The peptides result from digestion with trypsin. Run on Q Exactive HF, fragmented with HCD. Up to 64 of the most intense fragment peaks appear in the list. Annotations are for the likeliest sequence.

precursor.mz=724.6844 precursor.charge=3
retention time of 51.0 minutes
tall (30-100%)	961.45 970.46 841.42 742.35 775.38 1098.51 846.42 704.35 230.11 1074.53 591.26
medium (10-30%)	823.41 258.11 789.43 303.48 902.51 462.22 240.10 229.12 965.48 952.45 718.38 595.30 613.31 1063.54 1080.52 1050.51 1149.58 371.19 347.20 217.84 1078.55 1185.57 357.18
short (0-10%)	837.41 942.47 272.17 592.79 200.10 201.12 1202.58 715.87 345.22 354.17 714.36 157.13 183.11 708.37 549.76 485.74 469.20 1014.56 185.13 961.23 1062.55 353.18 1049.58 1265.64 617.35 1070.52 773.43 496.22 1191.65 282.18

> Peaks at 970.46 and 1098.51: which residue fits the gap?
Here the gap is 128.05, a match for glutamine (Q) with its residue mass of 128.06.

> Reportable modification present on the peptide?
None.

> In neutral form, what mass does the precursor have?
The calculation (m/z − 1.00728) × 3 returns 2171.031 Da.

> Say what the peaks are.
mz,ion
157.13,int. AI-CO
185.13,int. AI
201.12,int. VE-CO
229.12,int. VE
230.11,int. EQ-CO
240.10,int. EQ-H2O
258.11,int. EQ
347.20,y3
353.18,int. EQL-H2O
357.18,int. VEQ
371.19,int. EQL
462.22,y4
485.74,b8++
496.22,b4-H2O
549.76,b9++
591.26,y5
592.79,y11-H2O++
595.30,b5-H2O
613.31,b5
704.35,y6
714.36,a6
742.35,b6
775.38,y7
823.41,b7-H2O
841.42,b7
846.42,y8
942.47,a8
952.45,b8-H2O
961.45,y9
970.46,b8
1070.52,a9
1074.53,y10
1080.52,b9-H2O
1098.51,b9
1185.57,y11-NH3
1202.58,y11

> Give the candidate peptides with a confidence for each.
ENNRVEVEQLDAAIEDAEK [near certain]